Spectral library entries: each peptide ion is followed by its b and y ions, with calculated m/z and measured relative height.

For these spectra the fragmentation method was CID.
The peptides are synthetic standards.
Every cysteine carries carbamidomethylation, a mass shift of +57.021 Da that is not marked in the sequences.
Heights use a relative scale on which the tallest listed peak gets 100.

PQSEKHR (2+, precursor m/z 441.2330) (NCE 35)
175.119 (27) (y(1))
226.119 (32) (b(2))
285.161 (2) (y(4)++)
285.648 (2) (b(5)++)
312.178 (40) (y(2))
313.151 (12) (b(3))
328.677 (3) (y(5)++)
354.177 (1) (b(6)++)
392.707 (18) (y(6)++)
442.193 (1) (b(4))
569.315 (11) (y(4))
570.288 (27) (b(5))
656.347 (100) (y(5))
707.347 (4) (b(6))
784.406 (10) (y(6))

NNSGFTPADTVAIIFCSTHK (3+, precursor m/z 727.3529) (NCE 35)
229.093 (4) (b(2))
284.172 (1) (y(2))
316.125 (2) (b(3))
373.147 (1) (b(4))
385.219 (1) (y(3))
390.179 (1) (y(6)++)
446.721 (1) (y(7)++)
472.251 (1) (y(4))
503.263 (2) (y(8)++)
520.215 (3) (b(5))
538.781 (1) (y(9)++)
588.316 (1) (y(10)++)
621.263 (1) (b(6))
632.282 (1) (y(5))
638.840 (1) (y(11)++)
696.353 (2) (y(12)++)
718.315 (4) (b(7))
779.350 (2) (y(6))
780.398 (39) (y(14)++)
789.353 (1) (b(8))
830.922 (51) (y(15)++)
892.435 (2) (y(7))
904.456 (21) (y(16)++)
932.967 (100) (y(17)++)
1005.427 (1) (b(10))
1005.519 (1) (y(8))
1017.473 (1) (b(19)++)
1076.556 (1) (y(9))
1104.496 (1) (b(11))
1175.533 (1) (b(12))
1175.624 (1) (y(10))
1276.672 (1) (y(11))
1288.617 (1) (b(13))
1391.699 (1) (y(12))
1559.789 (1) (y(14))

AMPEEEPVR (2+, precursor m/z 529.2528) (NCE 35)
175.119 (1) (y(1))
203.085 (2) (b(2))
274.187 (1) (y(2))
300.138 (1) (b(3))
315.166 (1) (y(5)++)
371.240 (1) (y(3))
428.214 (100) (y(7)++)
493.734 (1) (y(8)++)
500.283 (1) (y(4))
558.223 (1) (b(5))
629.325 (1) (y(5))
687.265 (1) (b(6))
758.368 (1) (y(6))
784.318 (1) (b(7))
855.421 (11) (y(7))
883.387 (1) (b(8))

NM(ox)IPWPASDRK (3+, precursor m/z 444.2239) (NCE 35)
147.113 (1) (y(1))
152.111 (2) (y(2)++)
253.140 (1) (y(4)++)
262.086 (19) (b(2))
303.214 (3) (y(2))
337.185 (16) (y(6)++)
375.170 (11) (b(3))
418.241 (2) (y(3))
430.225 (5) (y(7)++)
472.222 (2) (b(4))
478.751 (100) (y(8)++)
505.273 (9) (y(4))
535.293 (89) (y(9)++)
576.310 (5) (y(5))
592.779 (2) (b(10)++)
608.811 (9) (y(10)++)
658.302 (7) (b(5))
673.363 (12) (y(6))
755.354 (1) (b(6))
826.392 (1) (b(7))
859.442 (1) (y(7))
956.495 (1) (y(8))
1028.451 (1) (b(9))

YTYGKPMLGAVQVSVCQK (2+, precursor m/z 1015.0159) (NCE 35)
428.182 (2) (b(3))
435.202 (8) (y(3))
485.203 (6) (b(4))
506.252 (1) (b(9)++)
534.270 (3) (y(4))
538.282 (1) (y(10)++)
541.771 (2) (b(10)++)
591.305 (1) (b(11)++)
613.298 (13) (b(5))
621.302 (16) (y(5))
655.334 (1) (b(12)++)
660.344 (1) (y(12)++)
708.871 (3) (y(13)++)
710.351 (2) (b(6))
720.371 (8) (y(6))
748.384 (1) (b(14)++)
801.429 (5) (y(15)++)
841.391 (3) (b(7))
848.429 (8) (y(7))
882.960 (8) (y(16)++)
933.484 (3) (y(17)++)
941.963 (3) (b(17)++)
947.498 (10) (y(8))
954.475 (12) (b(8))
1018.535 (1) (y(9))
1075.556 (23) (y(10))
1082.534 (5) (b(10))
1181.602 (8) (b(11))
1188.641 (8) (y(11))
1309.661 (5) (b(12))
1319.681 (3) (y(12))
1408.729 (9) (b(13))
1416.734 (100) (y(13))
1495.761 (2) (b(14))
1544.829 (1) (y(14))
1594.830 (5) (b(15))
1601.850 (1) (y(15))
1754.860 (2) (b(16))
1764.914 (1) (y(16))
1882.919 (1) (b(17))

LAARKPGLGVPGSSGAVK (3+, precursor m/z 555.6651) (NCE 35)
185.128 (4) (b(2))
231.140 (1) (y(5)++)
246.181 (1) (y(2))
256.166 (1) (b(3))
270.684 (1) (b(5)++)
303.166 (1) (y(7)++)
317.218 (1) (y(3))
319.211 (1) (b(6)++)
347.722 (1) (b(7)++)
351.693 (28) (y(8)++)
374.240 (1) (y(4))
401.227 (1) (y(9)++)
404.264 (2) (b(8)++)
412.267 (2) (b(4))
432.774 (2) (b(9)++)
461.272 (1) (y(5))
482.309 (41) (b(10)++)
486.280 (1) (y(11)++)
530.835 (2) (b(11)++)
540.362 (5) (b(5))
548.304 (3) (y(6))
559.346 (1) (b(12)++)
563.317 (1) (y(13)++)
602.862 (1) (b(13)++)
605.325 (7) (y(7))
627.364 (1) (y(14)++)
637.414 (1) (b(6))
646.378 (1) (b(14)++)
674.888 (3) (b(15)++)
694.436 (3) (b(7))
702.378 (100) (y(8))
705.415 (1) (y(15)++)
710.407 (15) (b(16)++)
740.933 (6) (y(16)++)
759.941 (13) (b(17)++)
776.452 (2) (y(17)++)
801.446 (2) (y(9))
807.520 (1) (b(8))
858.468 (5) (y(10))
864.541 (1) (b(9))
963.610 (15) (b(10))
971.552 (1) (y(11))
1028.573 (1) (y(12))
1060.663 (1) (b(11))
1117.684 (1) (b(12))
1125.626 (1) (y(13))
1204.716 (1) (b(13))
1253.721 (1) (y(14))
1419.807 (1) (b(16))

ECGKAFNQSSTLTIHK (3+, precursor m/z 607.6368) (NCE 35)
199.132 (1) (y(3)++)
238.102 (3) (b(4)++)
249.655 (1) (y(4)++)
284.172 (14) (y(2))
290.081 (6) (b(2))
306.197 (4) (y(5)++)
347.102 (5) (b(3))
347.155 (5) (b(6)++)
356.721 (12) (y(6)++)
397.256 (12) (y(3))
400.237 (20) (y(7)++)
404.176 (22) (b(7)++)
443.753 (26) (y(8)++)
468.206 (7) (b(8)++)
475.197 (3) (b(4))
498.303 (60) (y(4))
507.783 (17) (y(9)++)
511.722 (7) (b(9)++)
546.234 (8) (b(5))
555.238 (4) (b(10)++)
564.804 (50) (y(10)++)
611.388 (16) (y(5))
638.338 (15) (y(11)++)
662.304 (4) (b(12)++)
673.857 (28) (y(12)++)
693.302 (8) (b(6))
712.435 (68) (y(6))
712.827 (68) (b(13)++)
737.904 (5) (y(13)++)
766.415 (92) (y(14)++)
769.369 (3) (b(14)++)
799.467 (100) (y(7))
807.345 (6) (b(7))
837.899 (41) (b(15)++)
846.430 (8) (y(15)++)
886.499 (81) (y(8))
935.404 (3) (b(8))
1014.558 (6) (y(9))
1022.436 (2) (b(9))
1109.468 (1) (b(10))
1128.601 (1) (y(10))
1210.516 (1) (b(11))
1275.669 (1) (y(11))
1323.600 (1) (b(12))
1424.647 (1) (b(13))
1537.732 (1) (b(14))

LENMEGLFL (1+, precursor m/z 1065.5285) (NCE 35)
357.177 (3) (b(3))
449.276 (1) (y(4))
488.217 (2) (b(4))
578.318 (6) (y(5))
617.260 (11) (b(5))
674.281 (12) (b(6))
709.359 (6) (y(6))
787.365 (47) (b(7))
823.402 (11) (y(7))
934.434 (100) (b(8))
952.444 (5) (y(8))